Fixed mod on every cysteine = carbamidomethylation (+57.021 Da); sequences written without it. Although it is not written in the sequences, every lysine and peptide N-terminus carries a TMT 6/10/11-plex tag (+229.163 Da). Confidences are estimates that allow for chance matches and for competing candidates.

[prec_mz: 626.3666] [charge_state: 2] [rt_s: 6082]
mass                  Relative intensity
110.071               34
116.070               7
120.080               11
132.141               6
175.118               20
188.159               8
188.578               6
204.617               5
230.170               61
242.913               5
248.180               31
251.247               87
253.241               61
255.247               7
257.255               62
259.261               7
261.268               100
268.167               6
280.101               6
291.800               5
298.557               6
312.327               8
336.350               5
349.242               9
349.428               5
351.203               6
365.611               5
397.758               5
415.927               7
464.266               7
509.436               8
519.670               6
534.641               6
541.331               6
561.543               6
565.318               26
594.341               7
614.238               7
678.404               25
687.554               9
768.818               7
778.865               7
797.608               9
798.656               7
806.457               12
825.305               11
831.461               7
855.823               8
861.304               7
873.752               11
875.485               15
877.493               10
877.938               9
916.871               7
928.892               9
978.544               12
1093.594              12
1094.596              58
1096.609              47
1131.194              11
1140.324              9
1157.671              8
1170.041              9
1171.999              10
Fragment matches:
175.12,y1
875.49,y8
464.27,b2
565.32,b3
678.40,b4
806.46,b5
877.49,b6
978.54,b7
349.24,a1
120.08,imm. F
230.17,intact tag
Top hit: FSTIQATVR
Conf.: 90%
Chemical formula: C53[13C]4H95N14[15N]O16 | Monoisotopic mass: 1250.7186 Da | Error: +0.1 ppm | Bonds covered: 8 of 8 | Precursor neutral mass: 1250.719 Da | Residues the ladder does not order: none

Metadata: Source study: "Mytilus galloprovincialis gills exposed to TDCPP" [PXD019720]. Sample from Mytilus galloprovincialis. Sample details: run type: fraction series; material: gills; mixed conditions: control, solvent control (acetone) and TDCPP 10 µg/L at 7 and 28 days; extract: high pH reversed-phase peptide fraction; fraction: fraction 8. The enzyme used for digestion was trypsin. Acquired on LTQ Orbitrap Elite.